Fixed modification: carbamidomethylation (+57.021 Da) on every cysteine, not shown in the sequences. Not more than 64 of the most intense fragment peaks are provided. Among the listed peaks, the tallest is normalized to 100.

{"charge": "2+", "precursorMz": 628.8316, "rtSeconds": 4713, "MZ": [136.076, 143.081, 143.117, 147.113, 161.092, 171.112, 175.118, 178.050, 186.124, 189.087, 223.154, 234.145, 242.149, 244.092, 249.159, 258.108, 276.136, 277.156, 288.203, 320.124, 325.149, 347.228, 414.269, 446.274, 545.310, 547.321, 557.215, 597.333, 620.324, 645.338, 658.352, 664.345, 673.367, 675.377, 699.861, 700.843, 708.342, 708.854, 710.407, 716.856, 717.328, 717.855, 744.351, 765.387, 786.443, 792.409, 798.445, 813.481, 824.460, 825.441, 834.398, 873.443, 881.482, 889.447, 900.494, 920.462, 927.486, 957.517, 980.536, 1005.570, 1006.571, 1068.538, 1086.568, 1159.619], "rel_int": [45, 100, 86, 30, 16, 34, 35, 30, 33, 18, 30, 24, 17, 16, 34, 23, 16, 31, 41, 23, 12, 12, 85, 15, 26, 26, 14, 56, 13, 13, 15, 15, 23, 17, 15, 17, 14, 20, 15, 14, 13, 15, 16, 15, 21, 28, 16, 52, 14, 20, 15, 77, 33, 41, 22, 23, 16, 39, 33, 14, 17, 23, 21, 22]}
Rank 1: GLEGNLQMPGIK
Probability correct: 99%
Runners-up: none
Modified residues: none
Chemical formula: C54H93N15O17S
Calculated monoisotopic mass: 1255.6595 Da
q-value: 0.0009
Neutral mass: 1255.649 Da
Marked peaks:
143.12,a2
414.27,y4
957.52,y9
171.11,b2
147.11,y1
545.31,y5
1068.54,y10-H2O
673.37,y6
900.49,y8
786.44,y7
1086.57,y10
620.32,precursor-NH3++

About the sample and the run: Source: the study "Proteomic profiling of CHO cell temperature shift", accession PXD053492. The sample is from Cricetulus griseus. Conditions of this sample: strain: CHO-K1 (monoclonal antibody producing); material: cells; medium: SFM-II; treatment: temperature shift to 31 °C. Enzyme: trypsin. Instrument: Orbitrap Eclipse, HCD.